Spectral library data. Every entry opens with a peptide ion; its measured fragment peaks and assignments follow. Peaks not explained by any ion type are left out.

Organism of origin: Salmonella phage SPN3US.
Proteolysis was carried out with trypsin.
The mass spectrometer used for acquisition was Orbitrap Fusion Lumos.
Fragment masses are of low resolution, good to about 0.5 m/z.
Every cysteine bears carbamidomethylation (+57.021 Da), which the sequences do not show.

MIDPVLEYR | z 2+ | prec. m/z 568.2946
136.1 14 Y immonium
175.2 18 y1
217.2 97 a2
227.2 24 b2-H2O
245.1 19 b2
338.2 17 y2
360.1 16 b3
388.7 22 y6²⁺
467.2 10 y3
580.2 21 y4
679.3 11 y5
776.4 100 y6
777.4 8 y6 isotope
891.4 56 y7
Certainty: high, 99%